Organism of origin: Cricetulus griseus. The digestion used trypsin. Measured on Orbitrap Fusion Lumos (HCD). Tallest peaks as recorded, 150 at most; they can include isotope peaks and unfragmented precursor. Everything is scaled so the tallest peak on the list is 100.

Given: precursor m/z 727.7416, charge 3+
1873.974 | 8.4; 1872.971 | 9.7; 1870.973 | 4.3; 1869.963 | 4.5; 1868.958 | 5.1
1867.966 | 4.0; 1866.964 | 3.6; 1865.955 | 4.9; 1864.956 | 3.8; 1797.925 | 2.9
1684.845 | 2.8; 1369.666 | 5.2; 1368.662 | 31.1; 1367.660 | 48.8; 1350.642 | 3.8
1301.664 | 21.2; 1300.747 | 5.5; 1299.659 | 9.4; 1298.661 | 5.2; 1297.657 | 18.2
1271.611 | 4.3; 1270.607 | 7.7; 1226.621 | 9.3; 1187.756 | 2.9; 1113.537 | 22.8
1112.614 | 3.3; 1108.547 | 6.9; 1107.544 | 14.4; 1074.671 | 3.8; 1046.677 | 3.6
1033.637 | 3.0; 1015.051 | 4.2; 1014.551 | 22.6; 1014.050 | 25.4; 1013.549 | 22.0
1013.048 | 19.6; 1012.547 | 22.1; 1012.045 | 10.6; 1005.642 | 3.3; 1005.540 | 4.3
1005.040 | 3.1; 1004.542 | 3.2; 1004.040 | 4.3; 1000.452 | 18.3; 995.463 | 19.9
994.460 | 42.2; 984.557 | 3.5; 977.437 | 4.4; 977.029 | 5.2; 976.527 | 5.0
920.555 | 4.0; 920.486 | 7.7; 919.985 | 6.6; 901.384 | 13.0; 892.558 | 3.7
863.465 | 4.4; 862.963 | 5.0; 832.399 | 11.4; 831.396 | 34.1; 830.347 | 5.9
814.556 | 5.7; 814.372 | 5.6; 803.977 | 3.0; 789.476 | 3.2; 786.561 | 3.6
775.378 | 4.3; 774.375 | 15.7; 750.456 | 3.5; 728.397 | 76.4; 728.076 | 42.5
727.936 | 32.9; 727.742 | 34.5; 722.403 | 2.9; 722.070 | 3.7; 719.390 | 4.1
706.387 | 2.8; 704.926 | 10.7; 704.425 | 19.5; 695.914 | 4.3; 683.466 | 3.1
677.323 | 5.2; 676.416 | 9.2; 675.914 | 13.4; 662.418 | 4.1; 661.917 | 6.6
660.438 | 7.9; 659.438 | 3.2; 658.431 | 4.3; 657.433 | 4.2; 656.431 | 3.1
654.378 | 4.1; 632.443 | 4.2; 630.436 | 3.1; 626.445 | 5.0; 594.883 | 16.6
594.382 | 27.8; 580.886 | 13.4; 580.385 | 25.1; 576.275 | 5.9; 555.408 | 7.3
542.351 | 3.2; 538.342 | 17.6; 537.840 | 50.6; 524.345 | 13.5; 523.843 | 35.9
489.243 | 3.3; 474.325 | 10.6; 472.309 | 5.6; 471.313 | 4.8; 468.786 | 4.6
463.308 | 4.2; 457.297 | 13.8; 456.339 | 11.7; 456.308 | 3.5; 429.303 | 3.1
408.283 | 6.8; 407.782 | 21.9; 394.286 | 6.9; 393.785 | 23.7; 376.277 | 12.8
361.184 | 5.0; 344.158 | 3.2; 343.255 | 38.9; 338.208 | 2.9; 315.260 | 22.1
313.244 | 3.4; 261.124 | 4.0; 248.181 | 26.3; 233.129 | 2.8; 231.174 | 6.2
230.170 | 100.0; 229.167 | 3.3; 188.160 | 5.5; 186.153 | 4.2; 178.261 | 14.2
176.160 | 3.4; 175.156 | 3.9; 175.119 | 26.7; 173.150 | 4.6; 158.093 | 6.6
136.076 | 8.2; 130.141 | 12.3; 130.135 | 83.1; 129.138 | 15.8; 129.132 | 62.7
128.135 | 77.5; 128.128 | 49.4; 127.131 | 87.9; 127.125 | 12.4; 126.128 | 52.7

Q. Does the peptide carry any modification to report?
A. Yes. Modification(s): a TMT 6/10/11-plex tag on the N-terminus and a TMT 6/10/11-plex tag on K3.

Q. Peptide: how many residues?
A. Its length is 15 residues.

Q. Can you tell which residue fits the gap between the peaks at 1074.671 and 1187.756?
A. The spacing of 113.085 matches leucine or isoleucine (L/I), whose residue mass is 113.084.

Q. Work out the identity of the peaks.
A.
175.119: y1 +R
361.184: y3 +GE
489.243: y4 +Q
576.275: y5 +S
677.323: y6 +T
774.375: y7 +P
831.396: y8 +G
994.460: y9 +Y
1107.544: y10 +I
1270.607: y11 +Y
1367.660: y12 +P
862.963: y13²⁺ +K(tmt)
919.985: y14²⁺ +N
343.255: b1 +(tmt)-L
457.297: b2 +N
814.556: b3 +K(tmt)
407.782: b3²⁺
456.308: b4²⁺ +P
1074.671: b5 +Y
537.840: b5²⁺
1187.756: b6 +I
594.382: b6²⁺
675.914: b7²⁺ +Y
704.425: b8²⁺ +G
158.093: y1-NH3
344.158: y3-NH3
814.372: y8-NH3
977.437: y9-NH3
1350.642: y12-NH3
695.914: b8-NH3²⁺
315.260: a1
429.303: a2
786.561: a3
1046.677: a5
722.070: precursor-NH3³⁺
727.742: precursor³⁺
233.129: internal-PY-CO
261.124: internal-PY
472.309: internal-NK(tmt)
136.076: imm Y
230.170: whole tag
126.128: tag reporter
127.125: tag reporter
127.131: tag reporter
128.128: tag reporter
128.135: tag reporter
129.132: tag reporter
129.138: tag reporter
130.135: tag reporter
130.141: tag reporter
231.174: whole tag+i
408.283: b3²⁺+i
538.342: b5²⁺+i
594.883: b6²⁺+i
676.416: b7²⁺+i
704.926: b8²⁺+i
722.403: precursor-NH3³⁺+i
728.076: precursor³⁺+i
775.378: y7+i
832.399: y8+i
863.465: y13²⁺+i
920.486: y14²⁺+i
995.463: y9+i
1108.547: y10+i
1271.611: y11+i
1368.662: y12+i
1369.666: y12+2i

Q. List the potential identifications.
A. (tmt)-LNK(tmt)PYIYGPTSQGER, 0.99
Probable second peptide in the scan: (tmt)-LIVAGTSC(cam)YSR [z=2] - b2 456.339, b3 555.408, b4 626.445, b5 683.466, y7 830.347, y8 901.384, y9 1000.452, y10 1113.537